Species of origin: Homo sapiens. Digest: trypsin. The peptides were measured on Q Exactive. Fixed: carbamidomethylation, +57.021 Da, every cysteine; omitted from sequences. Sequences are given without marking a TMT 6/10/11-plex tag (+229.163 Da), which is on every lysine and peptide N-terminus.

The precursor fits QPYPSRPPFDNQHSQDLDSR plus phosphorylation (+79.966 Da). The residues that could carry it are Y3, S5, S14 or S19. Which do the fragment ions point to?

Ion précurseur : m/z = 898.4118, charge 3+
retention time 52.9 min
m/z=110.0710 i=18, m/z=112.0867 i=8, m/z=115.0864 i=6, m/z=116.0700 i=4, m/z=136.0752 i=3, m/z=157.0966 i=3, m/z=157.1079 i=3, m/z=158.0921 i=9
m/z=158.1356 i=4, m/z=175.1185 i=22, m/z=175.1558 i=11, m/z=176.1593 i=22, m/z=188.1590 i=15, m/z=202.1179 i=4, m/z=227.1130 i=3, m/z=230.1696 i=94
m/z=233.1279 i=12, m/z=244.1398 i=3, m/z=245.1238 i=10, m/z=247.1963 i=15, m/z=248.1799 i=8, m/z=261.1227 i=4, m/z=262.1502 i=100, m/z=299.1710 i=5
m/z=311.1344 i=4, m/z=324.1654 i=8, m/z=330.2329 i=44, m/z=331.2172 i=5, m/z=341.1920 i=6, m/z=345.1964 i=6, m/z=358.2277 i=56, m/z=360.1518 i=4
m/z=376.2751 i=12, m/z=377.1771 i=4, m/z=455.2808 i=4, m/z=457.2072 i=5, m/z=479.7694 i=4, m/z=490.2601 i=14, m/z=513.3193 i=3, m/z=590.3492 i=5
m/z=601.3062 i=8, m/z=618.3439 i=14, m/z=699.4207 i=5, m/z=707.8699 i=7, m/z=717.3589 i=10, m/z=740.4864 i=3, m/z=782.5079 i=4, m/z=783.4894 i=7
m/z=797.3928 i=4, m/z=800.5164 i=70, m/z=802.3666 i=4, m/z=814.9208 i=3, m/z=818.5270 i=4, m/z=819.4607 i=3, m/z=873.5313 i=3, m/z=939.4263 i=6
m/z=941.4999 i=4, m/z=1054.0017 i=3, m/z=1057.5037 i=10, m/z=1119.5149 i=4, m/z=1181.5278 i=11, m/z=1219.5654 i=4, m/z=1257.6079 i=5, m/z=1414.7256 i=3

The location is S14: QPYPSRPPFDNQHS(+79.97)QDLDSR. When tested against y2 at 262.1502, y3 at 377.1771 and y4 at 490.2601, the placement at S14 holds and the placement at S19 does not. Checked against b6^2 at 479.7694, b10^2 at 707.8699 and b10 at 1414.7256: S14 fits, no fit for S5. Take b6^2 at 479.7694, b3 at 618.3439 and b10^2 at 707.8699: this evidence fits S14 and not Y3.

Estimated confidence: near certain
Interpreted peaks: 110.0710: imm(H); 112.0867: imm(R-17); 136.0752: imm(Y); 157.1079: y1-18; 158.0921: y1-17; 175.1185: y1; 230.1696: whole tag; 233.1279: PY-28 internal; 244.1398: y2-18; 245.1238: y2-17; 261.1227: PY internal; 262.1502: y2; 330.2329: a1; 341.1920: PSR internal; 358.2277: b1; 360.1518: y3-17; 377.1771: y3; 455.2808: b2; 457.2072: PPFD internal; 479.7694: b6^2; 490.2601: y4; 590.3492: a3; 601.3062: PYPSR internal; 618.3439: b3; 707.8699: b10^2; 802.3666: y7-98; 939.4263: y8-98; 941.4999: b6-17; 1119.5149: y19-98^2; 1181.5278: y10-98; 1414.7256: b10